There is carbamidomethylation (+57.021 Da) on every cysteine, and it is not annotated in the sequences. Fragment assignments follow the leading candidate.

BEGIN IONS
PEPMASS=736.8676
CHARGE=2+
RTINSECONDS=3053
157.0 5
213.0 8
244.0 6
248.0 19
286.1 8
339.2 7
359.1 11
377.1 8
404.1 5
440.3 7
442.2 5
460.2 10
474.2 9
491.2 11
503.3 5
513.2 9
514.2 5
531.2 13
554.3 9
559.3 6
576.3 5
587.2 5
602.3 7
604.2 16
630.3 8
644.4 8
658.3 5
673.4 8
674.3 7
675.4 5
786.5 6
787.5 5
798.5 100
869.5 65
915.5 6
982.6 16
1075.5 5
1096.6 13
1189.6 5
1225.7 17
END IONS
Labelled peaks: 339.2: y3; 440.3: y4; 554.3: y5; 798.5: y7; 869.5: y8; 982.6: y9; 1096.6: y10; 1225.7: y11; 248.0: b2; 377.1: b3; 491.2: b4; 604.2: b5; 359.1: b3-H2O; 474.2: b4-NH3; 587.2: b5-NH3; 658.3: b6-NH3; 576.3: a5
ID: SCENLAPFNTALK[+8.0142] (99%)
Backbone bonds with an ion: 8 of 12 | Protein match: Aminoacyl tRNA synthase complex-interacting multifunctional protein 2 (AIMP2, Q13155) | Neutral mass: 1471.721 Da | Order taken from the database: S1-C2, P7-F8, A11-K13

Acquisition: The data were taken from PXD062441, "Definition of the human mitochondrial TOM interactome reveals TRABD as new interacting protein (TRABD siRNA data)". The sample derives from Homo sapiens. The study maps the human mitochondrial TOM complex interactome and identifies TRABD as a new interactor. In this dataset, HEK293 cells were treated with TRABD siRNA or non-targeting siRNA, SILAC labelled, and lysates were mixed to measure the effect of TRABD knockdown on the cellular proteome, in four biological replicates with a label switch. Recorded for this sample: strain: HEK293 Flp-In T-REx; material: whole cell lysate; medium: SILAC DMEM high glucose with 10% dialyzed FBS; time: 72 h after siRNA transfection; silac mix: TRABD siRNA versus non-targeting siRNA. Proteins were subjected to digestion with trypsin. The mass spectrometer used was Orbitrap Ascend, with HCD as the fragmentation method. Expect fragment mass errors of up to 0.5 m/z.